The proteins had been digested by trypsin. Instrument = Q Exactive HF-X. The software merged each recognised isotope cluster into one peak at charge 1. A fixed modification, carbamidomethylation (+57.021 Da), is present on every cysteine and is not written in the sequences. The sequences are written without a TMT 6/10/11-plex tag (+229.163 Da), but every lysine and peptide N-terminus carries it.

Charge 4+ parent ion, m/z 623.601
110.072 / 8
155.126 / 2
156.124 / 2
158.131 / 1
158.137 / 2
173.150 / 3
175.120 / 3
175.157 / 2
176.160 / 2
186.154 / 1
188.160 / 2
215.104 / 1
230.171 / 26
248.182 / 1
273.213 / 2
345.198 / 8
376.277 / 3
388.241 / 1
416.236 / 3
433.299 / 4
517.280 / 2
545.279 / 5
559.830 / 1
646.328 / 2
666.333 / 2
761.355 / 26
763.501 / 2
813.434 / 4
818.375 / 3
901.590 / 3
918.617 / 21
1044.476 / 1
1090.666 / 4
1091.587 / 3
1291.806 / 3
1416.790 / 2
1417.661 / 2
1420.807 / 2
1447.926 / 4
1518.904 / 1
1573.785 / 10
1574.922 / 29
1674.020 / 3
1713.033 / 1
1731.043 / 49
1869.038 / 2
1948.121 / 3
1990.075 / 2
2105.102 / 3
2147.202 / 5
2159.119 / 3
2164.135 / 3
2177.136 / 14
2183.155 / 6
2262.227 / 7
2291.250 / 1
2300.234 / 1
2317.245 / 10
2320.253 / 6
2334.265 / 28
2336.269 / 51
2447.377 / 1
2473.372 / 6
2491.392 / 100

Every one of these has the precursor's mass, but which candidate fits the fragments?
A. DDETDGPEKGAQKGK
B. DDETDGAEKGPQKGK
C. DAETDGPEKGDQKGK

Answer C: DAETDGPEKGDQKGK. Matched b and y ions by option: 6 for A, 6 for B and 16 for C.

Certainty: 99%
Fragment assignments: 230.171 cleaved tag, 345.198 b1, 376.277 y1, 388.241 a2, 416.236 b2, 433.299 y2, 517.280 a3, 545.279 b3, 646.328 b4, 761.355 b5, 818.375 b6, 901.590 y4-NH3, 918.617 y4, 1044.476 b8, 1090.666 y6, 1447.926 y7, 1573.785 b11, 1674.020 y9, 1713.033 y10-H2O, 1731.043 y10, 2147.202 y14, 2491.392 prec